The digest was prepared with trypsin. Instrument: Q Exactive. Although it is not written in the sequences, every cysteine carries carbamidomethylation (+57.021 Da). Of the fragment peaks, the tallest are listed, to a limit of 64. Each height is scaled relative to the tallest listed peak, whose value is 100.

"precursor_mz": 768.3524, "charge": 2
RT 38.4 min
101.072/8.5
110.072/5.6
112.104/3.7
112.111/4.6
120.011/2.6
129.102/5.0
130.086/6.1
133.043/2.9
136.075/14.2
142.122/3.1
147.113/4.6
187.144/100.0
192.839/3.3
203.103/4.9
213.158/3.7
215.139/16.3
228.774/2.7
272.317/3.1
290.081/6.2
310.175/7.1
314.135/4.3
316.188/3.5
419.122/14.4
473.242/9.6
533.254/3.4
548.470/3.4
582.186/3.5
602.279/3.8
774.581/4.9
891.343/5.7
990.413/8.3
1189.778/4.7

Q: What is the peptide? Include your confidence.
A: TITTEVCEEYYK
Estimated confidence: 99%

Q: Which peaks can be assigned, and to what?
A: 147.113 (y1) | 310.175 (y2) | 473.242 (y3) | 602.279 (y4) | 891.343 (y6) | 990.413 (y7) | 215.139 (b2) | 316.188 (b3) | 129.102 (y1-H2O) | 130.086 (y1-NH3) | 187.144 (a2) | 203.103 (TT internal) | 290.081 (CE internal) | 419.122 (CEE internal) | 582.186 (CEEY internal) | 133.043 (imm(C(cam))) | 136.075 (imm(Y))

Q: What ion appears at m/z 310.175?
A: You are looking at y2 at m/z 310.175, which corresponds to the last 2 residues (YK), charge 1+.

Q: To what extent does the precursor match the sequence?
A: The error is +2.7 ppm relative to the theoretical m/z of 768.3503.